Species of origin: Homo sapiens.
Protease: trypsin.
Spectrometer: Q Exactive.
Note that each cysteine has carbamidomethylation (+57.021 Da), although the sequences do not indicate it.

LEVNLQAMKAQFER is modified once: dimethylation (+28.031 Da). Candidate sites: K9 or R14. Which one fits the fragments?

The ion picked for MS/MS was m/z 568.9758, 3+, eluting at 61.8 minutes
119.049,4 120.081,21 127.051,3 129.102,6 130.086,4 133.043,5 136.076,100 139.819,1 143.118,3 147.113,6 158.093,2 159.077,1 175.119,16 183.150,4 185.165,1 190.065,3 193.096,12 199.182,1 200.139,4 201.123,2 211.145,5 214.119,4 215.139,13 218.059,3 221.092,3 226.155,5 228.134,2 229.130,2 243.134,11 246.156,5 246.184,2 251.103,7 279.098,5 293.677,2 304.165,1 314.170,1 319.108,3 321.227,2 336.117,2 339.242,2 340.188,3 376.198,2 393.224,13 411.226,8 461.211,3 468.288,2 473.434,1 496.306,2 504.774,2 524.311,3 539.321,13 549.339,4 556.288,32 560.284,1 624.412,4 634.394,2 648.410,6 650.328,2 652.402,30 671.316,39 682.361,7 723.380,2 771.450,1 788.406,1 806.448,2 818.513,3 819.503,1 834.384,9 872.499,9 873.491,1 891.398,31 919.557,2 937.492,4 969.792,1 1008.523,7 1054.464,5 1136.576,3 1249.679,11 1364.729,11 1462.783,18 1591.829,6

The site of modification is K9; the peptide is LEVNLQAMK(+28.03)AQFER. K9, not R14, is consistent with y1 at 175.119 and y5 at 650.328.

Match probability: 0.90
Assigned peaks:
F immonium: 120.08
y1-NH3: 158.09
y1: 175.12
a2: 215.14
b2: 243.13
y2: 304.17
y8²⁺: 504.77
y9-NH3²⁺: 560.28
y5: 650.33
y11²⁺: 682.36
y12-NH3²⁺: 723.38
y6: 806.45
y7: 937.49
y8: 1008.52
y9: 1136.58
y10: 1249.68
y12: 1462.78
y13: 1591.83